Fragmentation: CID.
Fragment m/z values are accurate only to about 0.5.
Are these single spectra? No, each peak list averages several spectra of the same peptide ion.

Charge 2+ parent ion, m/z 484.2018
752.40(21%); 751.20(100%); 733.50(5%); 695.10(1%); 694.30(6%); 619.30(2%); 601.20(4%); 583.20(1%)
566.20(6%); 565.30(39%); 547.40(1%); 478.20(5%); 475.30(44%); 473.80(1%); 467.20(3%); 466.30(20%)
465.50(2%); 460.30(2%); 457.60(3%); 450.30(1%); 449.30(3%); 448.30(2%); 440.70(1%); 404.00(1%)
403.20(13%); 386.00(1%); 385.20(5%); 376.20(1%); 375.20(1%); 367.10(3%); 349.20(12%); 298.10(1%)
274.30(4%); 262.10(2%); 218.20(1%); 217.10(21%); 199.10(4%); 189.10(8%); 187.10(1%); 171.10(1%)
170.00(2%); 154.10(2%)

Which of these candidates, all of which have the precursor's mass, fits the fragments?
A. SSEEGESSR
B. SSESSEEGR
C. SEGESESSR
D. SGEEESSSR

Answer: C
Matched ions (b and y): 5 for A, 2 for B, 12 for C and 9 for D.

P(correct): 99%
Peak annotations: a2 189.10, b2-H2O 199.10, b2 217.10, y2 262.10, y3 349.20, b4-H2O 385.20, b4 403.20, p-H2O++ 475.30, y4 478.20, y5 565.30, y5 M+1 566.20, b6-H2O 601.20, b6 619.30, y6 694.30, y7 751.20